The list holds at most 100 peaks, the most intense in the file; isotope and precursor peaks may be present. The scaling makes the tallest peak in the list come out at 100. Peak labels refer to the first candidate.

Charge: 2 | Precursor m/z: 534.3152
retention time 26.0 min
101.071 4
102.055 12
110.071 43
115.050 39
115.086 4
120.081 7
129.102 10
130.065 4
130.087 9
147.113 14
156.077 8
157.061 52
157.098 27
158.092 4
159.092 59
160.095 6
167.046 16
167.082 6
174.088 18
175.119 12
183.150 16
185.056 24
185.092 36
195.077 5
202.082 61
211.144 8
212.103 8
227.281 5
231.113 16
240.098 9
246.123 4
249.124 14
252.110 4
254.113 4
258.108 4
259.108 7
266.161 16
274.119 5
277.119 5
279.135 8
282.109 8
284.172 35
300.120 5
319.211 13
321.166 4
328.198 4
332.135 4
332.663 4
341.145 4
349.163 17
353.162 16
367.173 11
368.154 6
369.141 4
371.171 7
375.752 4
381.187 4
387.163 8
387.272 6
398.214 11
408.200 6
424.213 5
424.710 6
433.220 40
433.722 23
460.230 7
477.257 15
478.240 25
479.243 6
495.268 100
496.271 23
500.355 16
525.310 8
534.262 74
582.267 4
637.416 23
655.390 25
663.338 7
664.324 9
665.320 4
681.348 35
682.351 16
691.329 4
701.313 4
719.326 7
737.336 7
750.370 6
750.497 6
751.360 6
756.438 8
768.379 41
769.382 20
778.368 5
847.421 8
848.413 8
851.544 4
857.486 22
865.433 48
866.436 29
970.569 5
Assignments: 175.119 [y1 +R] | 655.390 [y7] | 328.198 [y7^2+] | 756.438 [y8 +T] | 857.486 [y9 +T] | 970.569 [y10 +L] | 211.144 [b2 +PL] | 158.092 [y1-NH3] | 183.150 [a2] | 525.310 [precursor-H2O^2+]
Best match: PLTTPVGGGIR 55% or anything else 45%
Neutral mass: 1066.616 Da

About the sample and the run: The digesting enzyme was trypsin. These are HCD spectra.